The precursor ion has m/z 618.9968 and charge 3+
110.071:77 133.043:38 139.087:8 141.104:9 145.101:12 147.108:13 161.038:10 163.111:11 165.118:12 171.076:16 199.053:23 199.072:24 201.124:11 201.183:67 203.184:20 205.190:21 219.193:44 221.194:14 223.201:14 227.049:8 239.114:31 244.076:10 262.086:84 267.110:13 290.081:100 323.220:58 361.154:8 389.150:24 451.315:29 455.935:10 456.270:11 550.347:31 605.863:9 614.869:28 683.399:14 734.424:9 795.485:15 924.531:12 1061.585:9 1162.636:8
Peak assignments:
- 451.315: y1
- 795.485: y5
- 924.531: y6
- 1061.585: y7
- 1162.636: y8
- 110.071: H immonium
- 133.043: C(cam) immonium
Interpretation: [+304.2054]-C[+57.0215]EVTHEGSTVK[+304.2054]
How sure: more likely than not

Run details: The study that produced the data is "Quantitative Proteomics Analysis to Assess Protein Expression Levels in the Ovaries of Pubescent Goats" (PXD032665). Sample from Capra hircus. Experimental condition: strain: Anhui white goat; material: ovary; itraq mix: prepubertal and pubertal ovaries. enzyme=trypsin. Acquisition instrument: Q Exactive HF.